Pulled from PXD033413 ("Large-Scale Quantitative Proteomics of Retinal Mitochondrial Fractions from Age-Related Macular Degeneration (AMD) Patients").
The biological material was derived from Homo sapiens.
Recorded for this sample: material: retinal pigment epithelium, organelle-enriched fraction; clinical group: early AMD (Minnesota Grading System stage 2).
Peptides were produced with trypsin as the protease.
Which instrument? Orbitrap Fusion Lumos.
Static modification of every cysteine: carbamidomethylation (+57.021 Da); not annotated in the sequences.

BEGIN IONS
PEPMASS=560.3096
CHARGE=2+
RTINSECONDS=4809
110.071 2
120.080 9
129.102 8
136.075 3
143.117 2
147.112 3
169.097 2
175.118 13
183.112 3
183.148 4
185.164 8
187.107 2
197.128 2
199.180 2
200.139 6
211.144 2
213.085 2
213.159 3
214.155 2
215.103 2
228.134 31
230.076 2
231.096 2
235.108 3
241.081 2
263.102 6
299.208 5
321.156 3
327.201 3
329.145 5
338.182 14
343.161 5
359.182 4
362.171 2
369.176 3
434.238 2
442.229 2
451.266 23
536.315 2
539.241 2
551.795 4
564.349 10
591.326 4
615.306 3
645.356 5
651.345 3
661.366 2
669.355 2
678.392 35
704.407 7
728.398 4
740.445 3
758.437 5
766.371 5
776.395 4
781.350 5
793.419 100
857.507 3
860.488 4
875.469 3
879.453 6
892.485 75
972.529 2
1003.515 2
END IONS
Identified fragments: 136.08 is imm. Y, 175.12 is y1, 185.16 is internal IV-CO, 187.11 is internal VD-CO, 200.14 is a3, 213.16 is internal IV, 215.10 is internal VD, 228.13 is b3, 230.08 is internal DN, 299.21 is a4, 321.16 is y2-NH3, 327.20 is b4, 329.15 is internal VDN, 338.18 is y2, 343.16 is internal DNI, 434.24 is y3-NH3, 442.23 is b5, 451.27 is y3, 539.24 is b6-NH3, 551.80 is parent-NH3 2+, 564.35 is y4, 651.35 is b7-H2O, 661.37 is y5-NH3, 669.36 is b7, 678.39 is y5, 776.40 is y6-NH3, 793.42 is y6, 892.49 is y7
Rank 1: GGIVDNILYR (99%)
PTMs: none; Chemical formula: C50H82N14O15; Error: -3.4 ppm; Source protein: Cytochrome c oxidase subunit 7A1, mitochondrial (COX7A1, P24310); Residues: 45-54; Protein's organism: Homo sapiens; Order not shown by the fragments: G1-I3
Another precursor seems to contribute: FDVINLAAEK, charge 2, m/z 560.30; its peaks: 147.11 is y1, 263.10 is b2, 362.17 is b3, 645.36 is y6, 758.44 is y7, 857.51 is y8, 972.53 is y9